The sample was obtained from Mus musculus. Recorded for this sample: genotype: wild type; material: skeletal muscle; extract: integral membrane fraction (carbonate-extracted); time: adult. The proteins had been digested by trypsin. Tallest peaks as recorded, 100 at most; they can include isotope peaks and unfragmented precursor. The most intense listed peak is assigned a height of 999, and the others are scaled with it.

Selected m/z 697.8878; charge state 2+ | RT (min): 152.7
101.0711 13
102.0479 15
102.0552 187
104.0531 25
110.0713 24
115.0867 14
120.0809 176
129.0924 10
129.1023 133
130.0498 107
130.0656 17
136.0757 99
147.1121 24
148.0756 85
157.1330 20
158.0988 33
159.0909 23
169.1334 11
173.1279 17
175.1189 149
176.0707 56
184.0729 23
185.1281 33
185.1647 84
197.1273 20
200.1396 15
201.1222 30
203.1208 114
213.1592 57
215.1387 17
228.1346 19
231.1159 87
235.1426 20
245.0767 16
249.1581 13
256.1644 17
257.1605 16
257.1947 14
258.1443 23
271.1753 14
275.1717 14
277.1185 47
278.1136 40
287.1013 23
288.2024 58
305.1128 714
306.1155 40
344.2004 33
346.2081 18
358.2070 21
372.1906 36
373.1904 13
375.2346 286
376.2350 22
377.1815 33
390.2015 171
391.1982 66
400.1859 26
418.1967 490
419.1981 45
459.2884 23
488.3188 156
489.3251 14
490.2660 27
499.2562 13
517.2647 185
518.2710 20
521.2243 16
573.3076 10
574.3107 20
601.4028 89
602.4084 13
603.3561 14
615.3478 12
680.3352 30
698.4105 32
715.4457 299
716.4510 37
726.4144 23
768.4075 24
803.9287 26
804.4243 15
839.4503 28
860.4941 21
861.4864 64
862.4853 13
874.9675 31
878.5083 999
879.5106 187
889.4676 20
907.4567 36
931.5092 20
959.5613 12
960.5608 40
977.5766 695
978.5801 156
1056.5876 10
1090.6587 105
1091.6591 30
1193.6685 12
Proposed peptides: {"[Formyl]-FEIVYNLLSLR": "90%"}
Elemental formula: C66H103N15O18
Calculated mass: 1393.7606 Da
Mass error: +0.4 ppm
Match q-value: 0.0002
From protein: NADH dehydrogenase [ubiquinone] iron-sulfur protein 3, mitochondrial (Ndufs3, Q9DCT2)
Residues: 125-135
Observed mass: 1393.761 Da
Fragment matches:
- y7, 878.5083
- b2, 305.1128
- y8, 977.5766
- b3, 418.1967
- y6, 715.4457
- y3, 375.2346
- y7 M+1, 879.5106
- Imm-E, 102.0552
- b4, 517.2647
- Imm-F, 120.0809
- a3, 390.2015
- y8 M+1, 978.5801
- y4, 488.3188
- y1, 175.1189
- y9, 1090.6587
- Imm-Y, 136.0757
- y5, 601.4028
- a1, 148.0756
- internal-IV-28, 185.1647
- internal-YNL, 391.1982
- y7-17, 861.4864
- y2, 288.2024
- internal-IV, 213.1592
- b1, 176.0707
- a2, 277.1185
- b3 M+1, 419.1981
- b2 M+1, 306.1155
- internal-YN, 278.1136
- y6 M+1, 716.4510
- b7, 907.4567
- internal-VYN, 377.1815
- y9 M+1, 1091.6591
- internal-LS, 201.1222
- internal-IVYN, 490.2660
- b3-18, 400.1859
- b2-18, 287.1013
- y3 M+1, 376.2350
- y3-17, 358.2070
- y7-18, 860.4941
- b4 M+1, 518.2710
- internal-NL, 228.1346
- internal-LS-28, 173.1279
- internal-NL-28, 200.1396
- y2-17, 271.1753
- y4 M+1, 489.3251
- y5 M+1, 602.4084
- y7-17 M+1, 862.4853
- b4-18, 499.2562
- y8-18, 959.5613